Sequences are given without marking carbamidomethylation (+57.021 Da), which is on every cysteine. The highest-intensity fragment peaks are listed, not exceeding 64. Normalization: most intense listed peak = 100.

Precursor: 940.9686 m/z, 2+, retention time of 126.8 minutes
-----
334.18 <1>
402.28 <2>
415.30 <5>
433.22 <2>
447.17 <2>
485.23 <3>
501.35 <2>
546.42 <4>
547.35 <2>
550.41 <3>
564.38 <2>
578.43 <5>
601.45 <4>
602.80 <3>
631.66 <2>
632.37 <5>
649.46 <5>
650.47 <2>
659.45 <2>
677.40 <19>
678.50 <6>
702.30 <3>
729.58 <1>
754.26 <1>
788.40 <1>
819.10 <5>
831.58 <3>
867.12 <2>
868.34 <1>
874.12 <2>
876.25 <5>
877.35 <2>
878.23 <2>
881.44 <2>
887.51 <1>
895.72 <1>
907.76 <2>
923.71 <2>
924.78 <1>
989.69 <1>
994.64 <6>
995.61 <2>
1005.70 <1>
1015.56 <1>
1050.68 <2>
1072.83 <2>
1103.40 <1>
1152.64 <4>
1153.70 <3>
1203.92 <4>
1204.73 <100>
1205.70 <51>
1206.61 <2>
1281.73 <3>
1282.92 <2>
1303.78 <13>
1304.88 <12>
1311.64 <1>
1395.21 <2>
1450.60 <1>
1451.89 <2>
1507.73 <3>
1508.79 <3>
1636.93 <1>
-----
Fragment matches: {"415.30": "y3", "702.30": "y6", "831.58": "y7", "994.64": "y8", "1204.73": "y10", "1303.78": "y11", "1507.73": "y13", "819.10": "y14(2+)", "578.43": "b5", "677.40": "b6", "659.45": "b6-H2O", "550.41": "a5", "649.46": "a6", "678.50": "b6+i", "995.61": "y8+i", "1205.70": "y10+i", "1304.88": "y11+i", "1508.79": "y13+i"}
Likeliest peptide: MLEGFVPIYESTVMEK[Label:13C(6)15N(2)]
Probability: 99%
Other contenders: none found
Mods: a heavy SILAC label on K16; Formula: C79[13C]6H133N15[15N]2O26S2; Share of listed intensity explained: 71%; Bond coverage: 8 of 15; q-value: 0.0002; From protein: Glutamyl-tRNA(Gln) amidotransferase subunit A (gatA, A6QIC8); Position in protein: 95-110; Protein's organism: Staphylococcus aureus

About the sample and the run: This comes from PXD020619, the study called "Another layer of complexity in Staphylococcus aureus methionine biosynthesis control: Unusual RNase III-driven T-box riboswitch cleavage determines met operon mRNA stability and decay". Taxon: Staphylococcus aureus subsp. aureus str. Newman. Proteolysis: trypsin. MS2 fragmentation method: CID. Low-resolution MS/MS; allow 0.5 m/z on fragment masses.